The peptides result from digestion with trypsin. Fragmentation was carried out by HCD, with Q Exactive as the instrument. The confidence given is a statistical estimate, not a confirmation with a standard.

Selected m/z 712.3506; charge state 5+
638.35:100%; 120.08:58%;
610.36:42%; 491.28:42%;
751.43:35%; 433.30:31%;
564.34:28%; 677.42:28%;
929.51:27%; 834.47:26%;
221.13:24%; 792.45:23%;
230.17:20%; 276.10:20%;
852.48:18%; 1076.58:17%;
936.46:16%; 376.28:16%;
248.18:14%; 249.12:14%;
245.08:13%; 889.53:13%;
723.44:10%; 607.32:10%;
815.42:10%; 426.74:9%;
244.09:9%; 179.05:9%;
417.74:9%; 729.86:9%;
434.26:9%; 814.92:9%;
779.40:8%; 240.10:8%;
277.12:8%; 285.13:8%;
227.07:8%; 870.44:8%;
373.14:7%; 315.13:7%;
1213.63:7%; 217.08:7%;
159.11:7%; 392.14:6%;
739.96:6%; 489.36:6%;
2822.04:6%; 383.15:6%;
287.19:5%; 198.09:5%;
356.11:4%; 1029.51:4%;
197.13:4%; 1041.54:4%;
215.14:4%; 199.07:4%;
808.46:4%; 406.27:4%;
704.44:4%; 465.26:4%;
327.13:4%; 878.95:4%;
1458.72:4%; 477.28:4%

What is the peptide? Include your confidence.
[TMT6plex]-GFGFITFEDEQSVDQAVNMHFHDIMGK[TMT6plex]
Assignment confidence: near certain, 99%
Other possibilities: none found

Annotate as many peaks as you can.
638.35  b4
120.08  imm F
610.36  a4
491.28  b3
751.43  b5
433.30  y2
564.34  y3
677.42  y4
929.51  y6
834.47  b6-H2O
221.13  int(TF-CO)
792.45  y5
230.17  intact tag
852.48  b6
1076.58  y7
936.46  y14++
376.28  y1
249.12  int(TF)
245.08  int(ED)
723.44  a5
607.32  y8++
815.42  y12++ 13C
244.09  int(DQ)
729.86  y10++
434.26  b2
814.92  y12++
779.40  y11++
277.12  int(FE)
285.13  int(HF)
227.07  int(ED-H2O)
870.44  y13-NH3++
373.14  int(DEQ)
315.13  int(DQA)
1213.63  y8
217.08  int(ED-CO)
392.14  int(FED)
383.15  int(NMH)
287.19  b1
1029.51  y16++
197.13  int(IT-H2O)
215.14  int(IT)
406.27  a2
465.26  y6++
878.95  y13++
1458.72  y10